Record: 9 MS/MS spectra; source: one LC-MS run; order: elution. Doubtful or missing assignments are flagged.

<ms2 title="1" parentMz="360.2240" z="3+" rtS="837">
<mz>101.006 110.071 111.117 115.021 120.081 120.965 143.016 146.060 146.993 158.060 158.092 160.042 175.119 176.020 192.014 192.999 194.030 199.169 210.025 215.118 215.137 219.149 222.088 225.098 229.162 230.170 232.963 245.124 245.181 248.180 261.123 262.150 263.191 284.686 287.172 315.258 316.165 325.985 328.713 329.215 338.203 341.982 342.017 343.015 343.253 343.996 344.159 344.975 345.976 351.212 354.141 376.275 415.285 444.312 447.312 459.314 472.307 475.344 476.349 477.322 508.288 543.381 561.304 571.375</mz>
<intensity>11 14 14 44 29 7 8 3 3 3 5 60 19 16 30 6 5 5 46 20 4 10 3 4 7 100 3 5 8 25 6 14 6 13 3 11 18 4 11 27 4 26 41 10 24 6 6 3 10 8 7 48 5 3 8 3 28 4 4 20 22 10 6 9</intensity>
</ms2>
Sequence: K[+229.1629]GGVFVSR
Certainty: 70%
Alternative assignments: none in contention
Identified fragments:
120.081	Imm-F
158.092	y1-NH3+
175.119	y1+
230.170	tag ion
245.124	y2-NH3+
262.150	y2+
351.212	b5-NH3++
415.285	b2+
444.312	a3+
472.307	b3+
508.288	y4+
543.381	a4+
571.375	b4+

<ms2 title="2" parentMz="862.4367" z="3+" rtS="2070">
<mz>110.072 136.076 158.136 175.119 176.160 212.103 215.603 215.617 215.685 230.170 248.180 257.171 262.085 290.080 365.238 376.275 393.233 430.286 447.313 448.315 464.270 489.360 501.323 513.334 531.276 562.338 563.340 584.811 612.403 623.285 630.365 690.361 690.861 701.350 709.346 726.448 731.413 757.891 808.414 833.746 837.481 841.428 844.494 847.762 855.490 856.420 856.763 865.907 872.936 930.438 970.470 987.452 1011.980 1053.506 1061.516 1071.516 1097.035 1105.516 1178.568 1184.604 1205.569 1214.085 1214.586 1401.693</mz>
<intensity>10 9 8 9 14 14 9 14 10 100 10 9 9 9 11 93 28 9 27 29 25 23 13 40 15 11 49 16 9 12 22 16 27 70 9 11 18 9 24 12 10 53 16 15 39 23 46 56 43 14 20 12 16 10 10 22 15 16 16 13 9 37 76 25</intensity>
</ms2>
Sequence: [+229.1629]-YAVYDETIPNPTDENVHK[+229.1629] + a sodium ion in place of a proton (+21.982 Da) (site open)
Certainty: 90%
Alternative assignments: none in contention
Identified fragments:
110.072	Imm-H
136.076	Imm-Y
212.103	internal-PN
230.170	tag ion
257.171	y2++
365.238	a1+
376.275	y1+
393.233	b1+
464.270	b2+
513.334	y2+
563.340	b3+
612.403	y3+
701.350	y10++
726.448	y4+
757.891	y11++
808.414	y12++
837.481	y5-H2O+
841.428	b5+
855.490	y5+
856.763	parent-NH3+++
872.936	y13++
970.470	b6+
1011.980	y15++
1053.506	b7-H2O+
1061.516	y16++
1071.516	b7+
1097.035	y17++
1105.516	b17++
1184.604	b8+
1401.693	y10+

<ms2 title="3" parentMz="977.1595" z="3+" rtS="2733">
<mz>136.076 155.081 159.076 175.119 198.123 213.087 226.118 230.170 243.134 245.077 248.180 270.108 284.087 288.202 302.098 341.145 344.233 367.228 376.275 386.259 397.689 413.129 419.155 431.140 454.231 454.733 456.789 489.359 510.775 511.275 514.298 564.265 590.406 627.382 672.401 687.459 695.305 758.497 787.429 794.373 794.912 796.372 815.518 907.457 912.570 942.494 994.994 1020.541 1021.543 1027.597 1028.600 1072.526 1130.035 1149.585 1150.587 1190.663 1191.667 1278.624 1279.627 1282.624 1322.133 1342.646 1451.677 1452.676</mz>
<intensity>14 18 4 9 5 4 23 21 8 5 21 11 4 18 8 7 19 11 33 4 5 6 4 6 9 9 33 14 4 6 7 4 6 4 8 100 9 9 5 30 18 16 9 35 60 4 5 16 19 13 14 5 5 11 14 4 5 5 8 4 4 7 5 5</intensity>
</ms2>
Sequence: [+229.1629]-SSC[+57.0215]MVILEEGDEGTYDPGAPTLK[+229.1629] as its M+2 isotope
Certainty: 99%
Alternative assignments: none in contention
Calculated mass: 2926.4346 Da
Identified fragments:
136.076	Imm-Y
155.081	internal-PG
159.076	internal-GT
213.087	internal-DP
226.118	internal-PGA
230.170	tag ion
243.134	internal-LE
245.077	internal-DE
270.108	internal-DPG
284.087	internal-EGD-H2O
302.098	internal-EGD
341.145	internal-DPGA
344.233	y4++
376.275	y1+
431.140	internal-EEGD
456.789	y7++
489.359	y2+
514.298	y8++
564.265	b3+
590.406	y3+
687.459	y4+
695.305	b4+
758.497	y5+
794.373	b5+
815.518	y6+
907.457	b6+
912.570	y7+
1020.541	b7+
1021.543	b7+ isotope
1027.597	y8+
1028.600	y8+ isotope
1149.585	b8+
1150.587	b8+ isotope
1190.663	y9+
1191.667	y9+ isotope
1278.624	b9+
1279.627	b9+ isotope

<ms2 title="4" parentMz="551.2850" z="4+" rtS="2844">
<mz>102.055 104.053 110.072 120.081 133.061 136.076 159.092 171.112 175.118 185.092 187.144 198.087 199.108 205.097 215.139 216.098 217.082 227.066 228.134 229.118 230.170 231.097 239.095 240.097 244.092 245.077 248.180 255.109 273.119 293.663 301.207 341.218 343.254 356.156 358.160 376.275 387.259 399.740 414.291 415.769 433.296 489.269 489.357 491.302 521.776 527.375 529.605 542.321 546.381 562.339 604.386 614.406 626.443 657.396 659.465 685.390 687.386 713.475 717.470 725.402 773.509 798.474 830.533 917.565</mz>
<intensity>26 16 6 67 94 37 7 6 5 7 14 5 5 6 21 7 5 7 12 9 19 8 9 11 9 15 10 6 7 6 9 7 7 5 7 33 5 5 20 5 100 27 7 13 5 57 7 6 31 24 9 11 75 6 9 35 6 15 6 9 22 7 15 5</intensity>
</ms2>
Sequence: [+229.1629]-AMGPVIDEM[+15.9949]ASEYEGK[+229.1629] as its M+1 isotope
Certainty: 90%
Alternative assignments: none in contention
Calculated mass: 2200.0798 Da
Identified fragments:
102.055	Imm-E
104.053	Imm-M
136.076	Imm-Y
230.170	tag ion
301.207	b1+
358.160	internal-IDE
376.275	y1+
433.296	y2+
489.269	b3+
562.339	y3+
657.396	a5+
685.390	b5+
725.402	y4+
798.474	b6+

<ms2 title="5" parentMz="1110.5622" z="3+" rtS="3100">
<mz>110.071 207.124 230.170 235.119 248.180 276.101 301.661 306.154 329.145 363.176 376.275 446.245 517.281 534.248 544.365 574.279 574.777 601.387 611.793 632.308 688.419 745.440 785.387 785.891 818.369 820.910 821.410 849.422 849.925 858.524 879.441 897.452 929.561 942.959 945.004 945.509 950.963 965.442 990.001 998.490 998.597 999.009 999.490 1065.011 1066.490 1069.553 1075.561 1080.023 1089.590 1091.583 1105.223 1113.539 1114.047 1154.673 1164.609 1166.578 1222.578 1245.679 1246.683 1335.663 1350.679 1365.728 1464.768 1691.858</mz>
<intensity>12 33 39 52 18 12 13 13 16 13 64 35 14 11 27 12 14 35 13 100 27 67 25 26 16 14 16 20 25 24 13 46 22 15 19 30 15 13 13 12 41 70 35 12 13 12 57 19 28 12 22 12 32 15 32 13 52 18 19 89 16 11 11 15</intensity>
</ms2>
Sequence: no peptide assigned

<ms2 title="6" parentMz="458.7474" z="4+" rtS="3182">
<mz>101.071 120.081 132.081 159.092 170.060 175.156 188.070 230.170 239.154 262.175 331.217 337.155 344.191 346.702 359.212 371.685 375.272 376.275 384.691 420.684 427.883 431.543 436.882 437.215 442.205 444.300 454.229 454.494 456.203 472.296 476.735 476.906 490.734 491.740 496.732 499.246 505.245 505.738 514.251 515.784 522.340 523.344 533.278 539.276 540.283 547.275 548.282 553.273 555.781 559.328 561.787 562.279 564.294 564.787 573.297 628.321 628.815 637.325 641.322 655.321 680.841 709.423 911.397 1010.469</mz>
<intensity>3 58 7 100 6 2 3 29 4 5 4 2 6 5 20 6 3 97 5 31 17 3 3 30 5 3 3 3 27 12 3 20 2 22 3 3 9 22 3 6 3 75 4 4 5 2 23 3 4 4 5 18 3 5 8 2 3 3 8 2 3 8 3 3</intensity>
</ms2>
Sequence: [+229.1629]-ELSQDAVLWFK[+229.1629] with a calcium ion in place of two protons (+37.947 Da) (unlocalised)
Certainty: 90%
Alternative assignments: none in contention
Identified fragments:
101.071	Imm-Q
120.081	Imm-F
159.092	Imm-W
230.170	tag ion
262.175	y2++
331.217	a1+
346.702	y3-NH3++
359.212	b1+
376.275	y1+
444.300	a2+
454.494	parent-NH3++++
472.296	b2+
523.344	y2+
559.328	b3+
564.294	y7-H2O++
564.787	y7-NH3++
573.297	y7++
628.321	y8-H2O++
628.815	y8-NH3++
637.325	y8++
680.841	y9++
709.423	y3+
911.397	b6+
1010.469	b7+

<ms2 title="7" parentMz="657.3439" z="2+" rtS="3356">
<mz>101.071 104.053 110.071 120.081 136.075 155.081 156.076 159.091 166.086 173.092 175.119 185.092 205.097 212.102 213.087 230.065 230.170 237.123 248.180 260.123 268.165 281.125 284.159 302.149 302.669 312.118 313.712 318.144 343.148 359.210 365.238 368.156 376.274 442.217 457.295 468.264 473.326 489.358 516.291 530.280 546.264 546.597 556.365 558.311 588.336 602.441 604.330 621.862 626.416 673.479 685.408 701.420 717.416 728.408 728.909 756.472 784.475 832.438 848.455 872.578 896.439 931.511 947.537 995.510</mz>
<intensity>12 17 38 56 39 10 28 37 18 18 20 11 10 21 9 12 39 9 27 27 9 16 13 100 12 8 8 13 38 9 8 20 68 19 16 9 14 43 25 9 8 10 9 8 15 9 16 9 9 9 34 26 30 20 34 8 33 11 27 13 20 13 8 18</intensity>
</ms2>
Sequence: [+229.1629]-INM[+15.9949]IMQTAF
Certainty: 80%
Alternative assignments: none in contention
Identified fragments:
101.071	Imm-Q
104.053	Imm-M
120.081	Imm-F
166.086	y1+
230.170	tag ion
237.123	y2+
457.295	b2+
604.330	b3+
717.416	b4+
848.455	b5+

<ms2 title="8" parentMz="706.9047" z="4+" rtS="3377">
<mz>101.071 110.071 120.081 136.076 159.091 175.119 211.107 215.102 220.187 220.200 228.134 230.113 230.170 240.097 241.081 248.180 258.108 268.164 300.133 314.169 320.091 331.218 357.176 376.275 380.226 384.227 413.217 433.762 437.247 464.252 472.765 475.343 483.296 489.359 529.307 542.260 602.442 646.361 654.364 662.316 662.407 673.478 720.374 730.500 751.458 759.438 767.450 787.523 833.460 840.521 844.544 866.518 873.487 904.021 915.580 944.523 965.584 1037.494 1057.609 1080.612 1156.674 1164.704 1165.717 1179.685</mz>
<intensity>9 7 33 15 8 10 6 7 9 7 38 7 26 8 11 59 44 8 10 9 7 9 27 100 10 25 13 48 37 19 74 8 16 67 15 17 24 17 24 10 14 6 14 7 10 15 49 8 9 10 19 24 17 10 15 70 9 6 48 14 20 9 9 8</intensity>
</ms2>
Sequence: [+229.1629]-TPPELVVDVGQN[+0.9840]GM[+15.9949]LLAGGGALLK[+229.1629]
Certainty: 85%
Alternative assignments: none in contention
Calculated mass: 2823.5822 Da
Identified fragments:
101.071	Imm-Q
230.170	tag ion
314.169	internal-VVD
320.091	internal-N[+0.9840]GM[+15.9949]
331.218	b1+
376.275	y1+
489.359	y2+
602.442	y3+
654.364	b4+
673.478	y4+
730.500	y5+
767.450	b5+
787.523	y6+
844.544	y7+
866.518	b6+
915.580	y8+
965.584	b7+
1080.612	b8+
1179.685	b9+

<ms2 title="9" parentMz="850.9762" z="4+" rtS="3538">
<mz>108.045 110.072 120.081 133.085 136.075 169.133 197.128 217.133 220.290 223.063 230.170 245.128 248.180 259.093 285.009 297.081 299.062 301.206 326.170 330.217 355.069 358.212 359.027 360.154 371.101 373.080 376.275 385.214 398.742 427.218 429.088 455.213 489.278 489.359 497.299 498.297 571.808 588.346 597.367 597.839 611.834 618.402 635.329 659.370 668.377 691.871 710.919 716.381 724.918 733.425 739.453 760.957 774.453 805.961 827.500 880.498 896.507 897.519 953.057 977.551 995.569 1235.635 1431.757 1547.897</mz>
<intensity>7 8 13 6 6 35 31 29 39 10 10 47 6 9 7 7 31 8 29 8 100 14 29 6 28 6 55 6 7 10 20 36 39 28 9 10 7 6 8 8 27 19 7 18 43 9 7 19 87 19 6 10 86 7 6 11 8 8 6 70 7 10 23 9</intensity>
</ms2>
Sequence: [+229.1629]-APILDGAQM[+15.9949]GSLLVPFIPVEEPFDEIK[+229.1629] as its M+1 isotope
Certainty: 90%
Alternative assignments: none in contention
Calculated mass: 3398.8453 Da
Identified fragments:
120.081	Imm-F
230.170	tag ion
301.206	b1+
326.170	internal-PVE
358.212	y4-H2O++
360.154	internal-PFD
376.275	y1+
455.213	internal-PVEE
489.278	y6++
489.359	y2+
618.402	y3+
716.381	y10++
733.425	y4+
739.453	b5+
880.498	y5+
977.551	y6+
995.569	b8+
1235.635	y8+
1431.757	y10+
1547.897	b14-CH4SO+

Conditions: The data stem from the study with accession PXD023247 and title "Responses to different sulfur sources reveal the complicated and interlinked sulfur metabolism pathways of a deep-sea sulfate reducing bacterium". The material is from Oceanidesulfovibrio marinus. Cells lysed by sonication in 8 M urea; reduced, alkylated, trypsin digested; TMT labelled, pooled; high-pH reverse-phase fractionation; nanoLC-MS/MS on Q Exactive Plus, NSI positive mode, data-dependent acquisition. Sample conditions: run type: fraction series; strain: CS1; material: cells. The digest was prepared with trypsin. The instrument in this experiment was Q Exactive Plus; ions were fragmented by HCD.